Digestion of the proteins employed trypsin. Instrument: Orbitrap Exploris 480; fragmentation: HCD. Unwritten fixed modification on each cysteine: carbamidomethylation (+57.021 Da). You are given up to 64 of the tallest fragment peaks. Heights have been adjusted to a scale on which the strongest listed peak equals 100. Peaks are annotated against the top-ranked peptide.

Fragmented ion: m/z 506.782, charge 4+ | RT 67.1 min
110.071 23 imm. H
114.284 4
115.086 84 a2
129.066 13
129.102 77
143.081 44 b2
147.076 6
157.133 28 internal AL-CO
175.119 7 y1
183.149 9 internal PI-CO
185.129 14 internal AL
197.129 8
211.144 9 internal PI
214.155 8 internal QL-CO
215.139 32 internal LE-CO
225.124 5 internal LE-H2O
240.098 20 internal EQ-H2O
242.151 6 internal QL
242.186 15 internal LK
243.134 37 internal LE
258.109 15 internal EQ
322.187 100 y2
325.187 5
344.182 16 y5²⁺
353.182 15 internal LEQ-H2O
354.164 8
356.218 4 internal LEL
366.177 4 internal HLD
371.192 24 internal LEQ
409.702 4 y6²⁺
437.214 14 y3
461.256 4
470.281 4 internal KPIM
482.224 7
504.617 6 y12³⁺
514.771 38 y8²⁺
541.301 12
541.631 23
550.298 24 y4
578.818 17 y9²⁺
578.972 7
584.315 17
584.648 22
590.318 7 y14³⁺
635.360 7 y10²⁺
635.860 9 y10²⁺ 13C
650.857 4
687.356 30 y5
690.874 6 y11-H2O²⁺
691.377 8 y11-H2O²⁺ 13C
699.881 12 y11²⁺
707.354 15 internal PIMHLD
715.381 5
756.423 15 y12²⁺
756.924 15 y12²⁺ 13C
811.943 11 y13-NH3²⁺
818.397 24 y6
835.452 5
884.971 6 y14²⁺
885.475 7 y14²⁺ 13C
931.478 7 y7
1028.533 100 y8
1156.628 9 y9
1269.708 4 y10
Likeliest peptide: AALEQLELKPIMHLDFR
ID confidence: 0.99
Not ruled out: none
PTMs: none; Elemental formula: C92H150N24O25S; Calculated monoisotopic mass: 2023.0925 Da; Explained intensity: 80%; Bond coverage: 14 of 16; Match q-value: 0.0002; Observed mass: 2023.099 Da